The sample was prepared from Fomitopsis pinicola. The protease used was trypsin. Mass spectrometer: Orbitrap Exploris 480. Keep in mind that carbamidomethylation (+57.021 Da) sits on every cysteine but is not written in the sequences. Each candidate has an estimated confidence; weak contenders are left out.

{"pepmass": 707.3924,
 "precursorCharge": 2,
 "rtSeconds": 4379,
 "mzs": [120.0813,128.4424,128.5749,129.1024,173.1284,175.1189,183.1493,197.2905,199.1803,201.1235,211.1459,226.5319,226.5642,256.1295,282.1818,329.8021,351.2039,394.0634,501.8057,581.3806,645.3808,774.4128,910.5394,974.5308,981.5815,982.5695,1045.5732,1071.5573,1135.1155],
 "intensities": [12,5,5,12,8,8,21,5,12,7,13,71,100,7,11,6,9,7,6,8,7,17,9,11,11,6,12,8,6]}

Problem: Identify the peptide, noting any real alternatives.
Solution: SAPLASLEPIM(+15.99)LR
Probability: 0.99
Also possible: n/a

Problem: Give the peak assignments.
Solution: y1 175.1189, b3 256.1295, b4-H2O 351.2039, y5-CH4SO 581.3806, y5 645.3808, y6 774.4128, y8-CH4SO 910.5394, y8 974.5308, y9 1045.5732